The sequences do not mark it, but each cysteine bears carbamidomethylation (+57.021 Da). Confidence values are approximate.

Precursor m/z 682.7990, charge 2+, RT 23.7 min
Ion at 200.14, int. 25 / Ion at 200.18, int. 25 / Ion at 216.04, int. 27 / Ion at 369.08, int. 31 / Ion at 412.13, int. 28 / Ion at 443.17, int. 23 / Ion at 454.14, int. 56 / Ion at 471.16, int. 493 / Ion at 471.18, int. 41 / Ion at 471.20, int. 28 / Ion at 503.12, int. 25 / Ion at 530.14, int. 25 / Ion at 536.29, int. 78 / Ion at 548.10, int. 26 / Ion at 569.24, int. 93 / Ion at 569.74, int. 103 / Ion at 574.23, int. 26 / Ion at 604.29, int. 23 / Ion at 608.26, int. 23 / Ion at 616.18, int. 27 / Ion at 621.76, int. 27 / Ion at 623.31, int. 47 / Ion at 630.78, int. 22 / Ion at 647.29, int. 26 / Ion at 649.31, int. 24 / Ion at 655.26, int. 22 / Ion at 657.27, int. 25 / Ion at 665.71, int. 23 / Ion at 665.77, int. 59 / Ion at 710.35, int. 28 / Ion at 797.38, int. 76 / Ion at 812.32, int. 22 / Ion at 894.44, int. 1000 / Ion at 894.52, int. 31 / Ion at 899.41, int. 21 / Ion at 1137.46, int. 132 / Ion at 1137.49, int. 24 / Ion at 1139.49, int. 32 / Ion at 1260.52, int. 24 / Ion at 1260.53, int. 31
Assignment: NLY[Phospho]PSSSPYTR
Estimated probability: 99%
PTMs: phosphorylation on Y3 | Molecular formula: C57H86N15O22P | Calculated monoisotopic mass: 1363.5809 Da | Backbone bonds with an ion: 6 of 10 | Protein's organism: Homo sapiens | Residues whose order the peaks leave open: N1-L2, P8-R11
Peak annotations:
ion	m/z
a2	200.14
a3	443.17
b3-17	454.14
b3	471.16
y4	536.29
y9^2	569.24
y9^2 13C	569.74
y5	623.31
y6	710.35
y7	797.38
y8	894.44
y9	1137.46

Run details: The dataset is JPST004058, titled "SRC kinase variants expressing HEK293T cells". Species sampled: Homo sapiens. Recorded for this sample: strain: HEK293T; material: cell lysate; extract: TiO2 phosphopeptide enrichment. Digestion: trypsin.